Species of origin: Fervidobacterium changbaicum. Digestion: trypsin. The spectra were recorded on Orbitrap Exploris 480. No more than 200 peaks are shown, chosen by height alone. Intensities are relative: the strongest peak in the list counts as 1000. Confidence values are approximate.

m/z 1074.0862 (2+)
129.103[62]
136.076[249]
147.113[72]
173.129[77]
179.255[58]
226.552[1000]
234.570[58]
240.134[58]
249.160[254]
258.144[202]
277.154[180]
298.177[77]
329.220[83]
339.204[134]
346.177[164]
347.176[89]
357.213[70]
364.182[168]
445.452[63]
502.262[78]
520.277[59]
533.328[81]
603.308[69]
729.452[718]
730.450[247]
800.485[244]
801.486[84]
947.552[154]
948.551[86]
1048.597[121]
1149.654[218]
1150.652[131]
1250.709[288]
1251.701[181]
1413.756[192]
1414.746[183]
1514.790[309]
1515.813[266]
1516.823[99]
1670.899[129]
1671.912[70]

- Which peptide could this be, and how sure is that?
  YISLGVTYTTTFAPVTLTAK
Est. probability: 99%

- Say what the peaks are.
  147.11: y1
533.33: y5
729.45: y7
800.49: y8
947.55: y9
1048.60: y10
1149.65: y11
1250.71: y12
1413.76: y13
1514.79: y14
1670.90: y16
277.15: b2
364.18: b3
129.10: y1-H2O
346.18: b3-H2O
249.16: a2
240.13: int(SLG-H2O)
258.14: int(SLG)
298.18: int(PVT)
357.21: int(SLGV)
136.08: imm. Y
730.45: y7 isotope
801.49: y8 isotope
948.55: y9 isotope
1150.65: y11 isotope
1671.91: y16 isotope

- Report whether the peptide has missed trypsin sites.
  Missed cleavages: none.